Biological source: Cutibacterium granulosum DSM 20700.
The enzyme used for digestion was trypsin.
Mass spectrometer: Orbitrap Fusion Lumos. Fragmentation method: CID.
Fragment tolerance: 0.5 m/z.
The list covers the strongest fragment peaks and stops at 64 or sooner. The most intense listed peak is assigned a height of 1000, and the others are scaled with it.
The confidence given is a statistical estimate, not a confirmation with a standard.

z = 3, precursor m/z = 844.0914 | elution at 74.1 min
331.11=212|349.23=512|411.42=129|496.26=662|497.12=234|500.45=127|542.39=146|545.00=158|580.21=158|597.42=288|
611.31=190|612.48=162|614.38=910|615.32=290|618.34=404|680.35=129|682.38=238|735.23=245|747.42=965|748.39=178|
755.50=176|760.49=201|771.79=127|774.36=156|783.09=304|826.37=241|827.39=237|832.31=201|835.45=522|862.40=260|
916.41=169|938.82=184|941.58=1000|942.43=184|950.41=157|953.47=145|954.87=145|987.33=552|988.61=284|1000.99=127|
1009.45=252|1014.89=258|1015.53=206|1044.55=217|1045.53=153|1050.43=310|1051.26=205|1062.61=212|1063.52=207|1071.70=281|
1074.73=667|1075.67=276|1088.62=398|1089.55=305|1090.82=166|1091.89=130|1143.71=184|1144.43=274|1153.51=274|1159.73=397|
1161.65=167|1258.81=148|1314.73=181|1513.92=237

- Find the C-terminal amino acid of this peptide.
  Lysine [K].

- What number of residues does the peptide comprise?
  Residues: 23.

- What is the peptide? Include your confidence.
  LIASENYASLPVLATM[+15.9949]GTWFSDK
Match confidence: confident, 99%
Next best: none found

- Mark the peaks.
    496.26 y4+
  987.33 y8+
  349.23 y3+
  1088.62 y9+
  1159.73 b11+ or y10+
  1089.55 y9+ isotope
  862.40 b8+
  735.23 y13++
  682.38 y5+
  497.12 y4+ isotope
  1044.55 b10-H2O+
  331.11 y3-H2O+
  1062.61 b10+
  611.31 b6-NH3+
  1143.71 y21-H2O++
  545.00 y9++
  580.21 b11++ or y10++
  774.36 b7-NH3+
  1045.53 b10-H2O+ isotope
  1258.81 b12+